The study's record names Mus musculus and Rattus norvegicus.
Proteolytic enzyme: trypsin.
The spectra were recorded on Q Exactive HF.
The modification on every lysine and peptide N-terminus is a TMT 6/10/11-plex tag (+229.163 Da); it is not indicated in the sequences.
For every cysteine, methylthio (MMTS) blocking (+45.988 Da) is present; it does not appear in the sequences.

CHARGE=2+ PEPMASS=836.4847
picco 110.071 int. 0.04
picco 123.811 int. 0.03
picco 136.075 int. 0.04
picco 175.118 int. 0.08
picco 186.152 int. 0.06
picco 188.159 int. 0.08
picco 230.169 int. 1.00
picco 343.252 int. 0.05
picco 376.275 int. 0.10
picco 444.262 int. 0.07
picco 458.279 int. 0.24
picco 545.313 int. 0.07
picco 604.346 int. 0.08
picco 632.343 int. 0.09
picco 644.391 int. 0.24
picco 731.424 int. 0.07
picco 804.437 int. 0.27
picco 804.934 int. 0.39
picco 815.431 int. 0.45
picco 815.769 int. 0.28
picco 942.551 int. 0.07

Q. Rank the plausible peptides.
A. LDSSPVLSPGNK
Confidence: 0.99

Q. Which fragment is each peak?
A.
230.169: whole tag
343.252: b1
376.275: y1
458.279: b2
545.313: b3
604.346: a4
632.343: b4
644.391: y4
731.424: y5

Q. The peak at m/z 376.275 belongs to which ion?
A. It is y1 at m/z 376.275: the last residue (K), charge 1+.

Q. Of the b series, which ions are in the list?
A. b1, b2, b3 and b4.

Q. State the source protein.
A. Misshapen-like kinase 1 (Mink1, Q9JM52, Mus musculus), residues 743 to 754; it is shared, with other genes numbering 1.